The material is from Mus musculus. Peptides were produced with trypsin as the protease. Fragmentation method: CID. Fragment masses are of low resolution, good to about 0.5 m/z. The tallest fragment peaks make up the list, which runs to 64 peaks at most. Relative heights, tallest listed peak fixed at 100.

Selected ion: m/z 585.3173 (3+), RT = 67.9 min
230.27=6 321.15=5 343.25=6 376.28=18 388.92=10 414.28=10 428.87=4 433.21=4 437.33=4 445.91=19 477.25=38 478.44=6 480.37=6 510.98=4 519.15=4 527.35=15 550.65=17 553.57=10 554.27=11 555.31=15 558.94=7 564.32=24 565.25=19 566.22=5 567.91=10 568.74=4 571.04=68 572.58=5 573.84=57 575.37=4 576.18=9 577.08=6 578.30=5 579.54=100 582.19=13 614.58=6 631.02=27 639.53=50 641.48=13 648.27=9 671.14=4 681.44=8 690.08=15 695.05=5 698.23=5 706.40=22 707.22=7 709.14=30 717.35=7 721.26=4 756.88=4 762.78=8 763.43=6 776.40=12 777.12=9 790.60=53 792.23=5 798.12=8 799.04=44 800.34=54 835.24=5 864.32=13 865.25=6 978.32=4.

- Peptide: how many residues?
  Residue count: 13.

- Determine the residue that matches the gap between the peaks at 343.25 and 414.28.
  The spacing of 71.03 matches alanine (A), whose residue mass is 71.04.

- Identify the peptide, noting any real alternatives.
  1. [+229.1629]-LALGGC[+57.0215]TNRPFYR (prob. 99%)

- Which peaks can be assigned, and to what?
  - y4+, 582.19
- y7++, 477.25
- y12++, 706.40
- b1+, 343.25
- b2+, 414.28
- b3+, 527.35
- b5+, 641.48
- b11++, 709.14
- b12++, 790.60
- y4-H2O+, 564.32
- precursor-H2O+++, 579.54

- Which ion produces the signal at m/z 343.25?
  The signal at m/z 343.25 corresponds to b1+, namely the first residue (L), charge 1+.